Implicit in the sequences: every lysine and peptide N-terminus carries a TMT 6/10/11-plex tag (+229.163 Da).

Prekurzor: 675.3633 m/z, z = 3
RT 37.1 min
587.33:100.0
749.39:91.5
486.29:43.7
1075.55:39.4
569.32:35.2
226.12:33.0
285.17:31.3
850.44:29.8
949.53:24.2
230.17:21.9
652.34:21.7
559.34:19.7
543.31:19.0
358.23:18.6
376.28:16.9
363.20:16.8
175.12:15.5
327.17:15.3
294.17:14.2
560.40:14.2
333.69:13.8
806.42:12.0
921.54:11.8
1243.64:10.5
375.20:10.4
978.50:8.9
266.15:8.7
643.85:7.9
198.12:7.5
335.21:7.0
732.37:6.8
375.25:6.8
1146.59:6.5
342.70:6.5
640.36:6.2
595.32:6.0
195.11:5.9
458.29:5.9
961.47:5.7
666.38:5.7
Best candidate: QQTPPPAPQTPGGTYVR
Confidence: 99%
Mods: only the fixed ones
Chemical formula: C87[13C]4H143N24[15N]O27
Calculated monoisotopic mass: 2023.0690 Da
Cleavages seen: 12 of 16
Protein match: Starvin, isoform E (stv, A8JNS4)
Protein positions: 364-380
Order taken from the database: G13-V16
Identified fragments: 175.12 [y1 +R] | 595.32 [y5] | 652.34 [y6 +G] | 749.39 [y7 +P] | 375.20 [y7++] | 850.44 [y8 +T] | 978.50 [y9 +Q] | 1075.55 [y10 +P] | 1146.59 [y11 +A] | 1243.64 [y12 +P] | 358.23 [b1 +Q] | 486.29 [b2 +Q] | 587.33 [b3 +T] | 949.53 [b7] | 732.37 [y7-NH3] | 961.47 [y9-NH3] | 569.32 [b3-H2O] | 666.38 [b4-H2O] | 458.29 [a2] | 559.34 [a3] | 921.54 [a7] | 195.11 [PP internal] | 198.12 [PQ-CO internal] | 226.12 [PQ internal] | 266.15 [PPA internal] | 327.17 [QTP internal] | 363.20 [PPPA internal] | 230.17 [cleaved tag]

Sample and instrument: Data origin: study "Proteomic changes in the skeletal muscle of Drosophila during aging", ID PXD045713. The sample was prepared from Drosophila melanogaster. Sample conditions: run type: fraction series; strain: w1118; material: thorax (skeletal muscle), male; mixed conditions: age 1 week and 8 weeks; fraction: 8. The digest was prepared with trypsin. The mass spectrometer used was Orbitrap Fusion, with HCD as the fragmentation method.